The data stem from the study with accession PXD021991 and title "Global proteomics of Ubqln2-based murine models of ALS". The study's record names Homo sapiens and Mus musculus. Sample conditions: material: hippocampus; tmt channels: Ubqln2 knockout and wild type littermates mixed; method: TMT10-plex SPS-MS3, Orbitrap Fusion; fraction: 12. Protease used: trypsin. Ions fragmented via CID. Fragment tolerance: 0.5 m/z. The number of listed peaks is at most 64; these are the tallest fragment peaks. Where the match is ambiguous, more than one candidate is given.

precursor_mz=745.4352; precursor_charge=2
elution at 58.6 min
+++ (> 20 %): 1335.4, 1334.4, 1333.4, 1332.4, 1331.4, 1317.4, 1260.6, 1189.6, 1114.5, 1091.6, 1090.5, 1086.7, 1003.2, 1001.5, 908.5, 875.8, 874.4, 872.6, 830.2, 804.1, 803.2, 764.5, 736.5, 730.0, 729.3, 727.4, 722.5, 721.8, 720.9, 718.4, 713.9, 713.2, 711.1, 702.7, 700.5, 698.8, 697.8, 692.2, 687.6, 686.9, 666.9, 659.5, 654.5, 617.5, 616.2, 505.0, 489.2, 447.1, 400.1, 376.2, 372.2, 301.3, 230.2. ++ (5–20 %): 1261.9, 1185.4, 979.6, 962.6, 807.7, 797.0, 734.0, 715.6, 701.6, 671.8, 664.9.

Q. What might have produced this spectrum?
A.
#1 [TMT6plex]-AVSEAGQELK[TMT6plex] (prob. 99%)

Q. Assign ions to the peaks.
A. {"b1": 301.3, "a2": 372.2, "y1": 376.2, "b2": 400.1, "y2": 489.2, "b4": 616.2, "prec-H2O 2+": 736.5, "y5": 803.2, "y5 iso1": 804.1, "b7": 872.6, "y6": 874.4, "b8": 1001.5, "y8": 1090.5, "y8 iso1": 1091.6, "b9": 1114.5, "y9": 1189.6}

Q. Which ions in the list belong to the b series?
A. b1, b2, b4, b7, b8 and b9.

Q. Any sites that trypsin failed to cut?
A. It has none.

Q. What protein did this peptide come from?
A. Glutamate rich 3 (Erich3, F6QRE9, Mus musculus), residues 1079 to 1088.

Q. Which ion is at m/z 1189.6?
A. m/z 1189.6 is labelled y9, which refers to the last 9 residues (VSEAGQELK), charge 1+.